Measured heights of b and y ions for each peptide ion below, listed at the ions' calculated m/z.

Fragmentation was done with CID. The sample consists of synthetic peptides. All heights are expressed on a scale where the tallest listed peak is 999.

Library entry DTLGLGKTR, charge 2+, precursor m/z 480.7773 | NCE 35
175.119;44 = y1+
217.082;103 = b2+
231.145;20 = y4++
276.167;102 = y2+
287.687;40 = y5++
316.198;163 = y6++
330.166;26 = b3+
343.198;15 = b7++
372.740;668 = y7++
387.187;240 = b4+
404.262;90 = y3+
423.264;768 = y8++
461.283;872 = y4+
500.271;86 = b5+
557.293;25 = b6+
574.367;283 = y5+
631.389;999 = y6+
685.388;13 = b7+
744.473;217 = y7+
786.436;31 = b8+
845.520;3 = y8+

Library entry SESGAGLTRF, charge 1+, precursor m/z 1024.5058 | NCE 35
361.135;2 = b4+
423.235;14 = y3+
432.173;4 = b5+
536.319;15 = y4+
593.341;25 = y5+
602.278;18 = b7+
664.378;30 = y6+
703.326;26 = b8+
721.399;46 = y7+
808.431;999 = y8+
859.427;246 = b9+
937.474;8 = y9+

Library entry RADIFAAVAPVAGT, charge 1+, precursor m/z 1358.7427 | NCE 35
444.245;66 = y5+
456.257;133 = b4+
515.282;65 = y6+
603.325;140 = b5+
614.351;16 = y7+
674.362;313 = b6+
685.388;15 = y8+
745.399;518 = b7+
756.425;13 = y9+
844.468;732 = b8+
903.493;5 = y10+
915.505;901 = b9+
1012.557;60 = b10+
1016.578;16 = y11+
1111.626;257 = b11+
1131.604;10 = y12+
1182.663;380 = b12+
1202.642;2 = y13+
1239.684;999 = b13+

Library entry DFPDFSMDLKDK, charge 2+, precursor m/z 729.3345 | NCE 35
262.140;13 = y2+
263.103;14 = b2+
360.155;16 = b3+
375.197;2 = y6++
390.235;10 = y3+
475.182;11 = b4+
492.247;25 = y8++
503.319;53 = y4+
549.760;13 = y9++
598.287;999 = y10++
618.346;18 = y5+
622.251;19 = b5+
656.282;2 = b11++
671.821;385 = y11++
709.283;12 = b6+
749.386;31 = y6+
836.418;77 = y7+
840.323;10 = b7+
955.350;17 = b8+
983.487;104 = y8+
1068.434;16 = b9+
1098.514;38 = y9+
1195.566;131 = y10+
1196.529;38 = b10+
1311.556;19 = b11+

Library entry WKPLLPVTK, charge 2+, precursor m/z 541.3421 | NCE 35
248.160;2 = y2+
263.163;1 = b4++
315.182;198 = b2+
368.231;1 = b6++
384.255;11 = y7++
412.234;1 = b3+
417.765;1 = b7++
444.282;27 = y4+
448.302;14 = y8++
468.289;1 = b8++
525.318;2 = b4+
557.366;6 = y5+
638.402;11 = b5+
670.450;7 = y6+
735.455;1 = b6+
767.503;999 = y7+
834.524;5 = b7+
895.598;2 = y8+
935.571;4 = b8+

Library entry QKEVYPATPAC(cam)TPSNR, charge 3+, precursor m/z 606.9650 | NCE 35
175.119;7 = y1+
237.127;13 = y4++
243.140;25 = b4++
257.161;7 = b2+
287.651;16 = y5++
289.162;12 = y2+
367.666;33 = y6++
373.198;9 = b6++
376.194;9 = y3+
386.203;22 = b3+
403.185;19 = y7++
408.716;31 = b7++
451.711;999 = y8++
459.240;478 = b8++
473.247;154 = y4+
485.272;33 = b4+
502.235;263 = y9++
507.766;40 = b9++
537.753;6 = y10++
543.285;190 = b10++
574.294;101 = y5+
586.280;345 = y11++
623.300;29 = b11++
648.335;102 = b5+
667.812;69 = y12++
673.824;138 = b12++
717.346;17 = y13++
722.350;2 = b13++
734.325;128 = y6+
745.388;26 = b6+
765.867;5 = b14++
781.867;15 = y14++
805.362;64 = y7+
816.425;103 = b7+
845.914;20 = y15++
902.415;360 = y8+
917.473;389 = b8+
1003.463;39 = y9+
1014.525;3 = b9+
1074.500;4 = y10+
1085.563;17 = b10+
1245.593;1 = b11+
1346.641;1 = b12+

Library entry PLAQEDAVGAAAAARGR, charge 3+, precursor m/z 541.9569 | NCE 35
175.119;1 = y1+
211.144;44 = b2+
230.143;1 = y4++
232.140;2 = y2+
265.662;1 = y5++
282.181;28 = b3+
301.180;1 = y6++
336.699;5 = y7++
400.728;17 = y9++
410.240;16 = b4+
450.262;16 = y10++
459.279;1 = y4+
485.781;95 = y11++
530.316;10 = y5+
543.294;1 = y12++
601.353;3 = y6+
607.815;159 = y13++
654.309;13 = b6+
671.845;110 = y14++
672.390;84 = y7+
696.865;2 = b15++
707.363;999 = y15++
725.346;2 = b7+
725.376;2 = b16++
743.427;1 = y8+
763.905;97 = y16++
800.449;1 = y9+
824.415;3 = b8+
881.436;3 = b9+
899.517;1 = y10+
952.473;1 = b10+
970.554;1 = y11+
1023.511;1 = b11+
1094.548;1 = b12+

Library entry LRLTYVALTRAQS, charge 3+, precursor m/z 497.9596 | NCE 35
192.142;1 = b3++
231.127;2 = y4++
234.108;53 = y2+
270.192;15 = b2+
281.651;11 = y5++
305.146;90 = y3+
324.197;37 = b5++
338.193;164 = y6++
373.711;516 = y7++
373.732;516 = b6++
383.277;14 = b3+
409.250;599 = b7++
423.246;26 = y8++
461.247;216 = y4+
465.792;604 = b8++
484.324;49 = b4+
516.316;187 = b9++
555.301;6 = y10++
562.294;611 = y5+
594.367;408 = b10++
629.885;360 = b11++
647.388;163 = b5+
675.378;245 = y6+
689.894;8 = y12++
693.914;999 = b12++
746.416;453 = y7+
746.456;453 = b6+
817.493;255 = b7+
845.484;2 = y8+
930.577;18 = b8+

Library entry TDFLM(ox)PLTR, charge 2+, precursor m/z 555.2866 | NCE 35
175.119;17 = y1+
217.082;65 = b2+
276.167;59 = y2+
317.173;22 = y5++
364.150;229 = b3+
373.715;23 = y6++
389.251;11 = y3+
447.249;573 = y7++
477.234;141 = b4+
486.303;999 = y4+
504.763;30 = y8++
624.270;370 = b5+
633.339;534 = y5+
721.323;3 = b6+
746.423;241 = y6+
834.407;38 = b7+
893.491;156 = y7+
935.454;19 = b8+
1008.518;3 = y8+

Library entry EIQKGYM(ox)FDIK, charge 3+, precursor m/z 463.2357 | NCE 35
147.113;39 = y1+
188.116;3 = y3++
243.134;111 = b2+
250.147;4 = b4++
260.197;300 = y2+
261.650;106 = y4++
335.167;161 = y5++
360.190;7 = b6++
371.193;54 = b3+
375.224;64 = y3+
416.699;210 = y6++
433.707;57 = b7++
445.210;541 = y7++
499.287;41 = b4+
507.242;57 = b8++
509.257;999 = y8++
522.292;507 = y4+
564.755;354 = b9++
573.287;915 = y9++
621.297;62 = b10++
669.328;415 = y5+
719.372;4 = b6+
832.391;19 = y6+
889.412;4 = y7+
1013.476;4 = b8+
1128.503;1 = b9+

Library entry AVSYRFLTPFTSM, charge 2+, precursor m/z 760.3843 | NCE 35
237.090;13 = y2+
258.145;2 = b3+
338.138;24 = y3+
362.692;2 = b6++
419.235;1 = b7++
421.208;1 = b4+
469.758;1 = b8++
485.206;7 = y4+
518.285;3 = b9++
577.309;40 = b5+
582.259;811 = y5+
591.819;14 = b10++
642.343;138 = b11++
675.332;52 = y11++
683.307;369 = y6+
685.859;71 = b12++
724.378;20 = b6+
796.391;12 = y7+
837.462;469 = b7+
938.509;999 = b8+
943.459;30 = y8+
1035.562;3 = b9+
1099.560;12 = y9+
1182.631;65 = b10+
1262.624;7 = y10+
1283.678;62 = b11+
1349.656;12 = y11+
1370.710;4 = b12+

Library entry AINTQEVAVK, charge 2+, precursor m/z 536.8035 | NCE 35
185.128;159 = b2+
246.181;63 = y2+
273.168;18 = y5++
299.171;84 = b3+
317.218;203 = y3+
337.198;6 = y6++
400.219;78 = b4+
416.287;97 = y4+
444.743;397 = y8++
501.285;72 = y9++
528.278;928 = b5+
545.329;139 = y5+
657.320;48 = b6+
673.388;147 = y6+
756.389;131 = b7+
774.436;209 = y7+
827.426;89 = b8+
888.479;999 = y8+
926.494;370 = b9+
1001.563;2 = y9+

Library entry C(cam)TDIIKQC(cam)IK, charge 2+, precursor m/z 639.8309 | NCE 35
260.197;112 = y2+
262.086;156 = b2+
366.191;143 = b6++
377.113;552 = b3+
395.236;134 = y6++
420.228;297 = y3+
430.221;107 = b7++
451.778;247 = y7++
490.197;544 = b4+
509.292;487 = y8++
510.236;255 = b8++
548.286;687 = y4+
559.816;182 = y9++
603.281;385 = b5+
676.381;951 = y5+
731.376;128 = b6+
789.465;999 = y6+
859.434;114 = b7+
902.549;369 = y7+
1017.576;455 = y8+
1019.465;182 = b8+
1118.624;6 = y9+
1132.549;541 = b9+

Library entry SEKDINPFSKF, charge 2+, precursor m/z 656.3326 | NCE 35
217.082;53 = b2+
287.148;71 = b5++
294.181;113 = y2+
313.171;34 = y5++
344.169;2 = b6++
345.177;67 = b3+
370.192;6 = y6++
381.213;145 = y3+
392.695;45 = b7++
460.204;611 = b4+
466.230;47 = b8++
484.248;33 = y8++
528.282;117 = y4+
548.295;942 = y9++
573.288;999 = b5+
573.793;999 = b10++
625.334;946 = y5+
687.331;409 = b6+
739.377;382 = y6+
784.384;50 = b7+
852.461;285 = y7+
931.452;307 = b8+
967.488;385 = y8+
1018.484;353 = b9+
1095.583;102 = y9+
1146.579;111 = b10+
1224.626;2 = y10+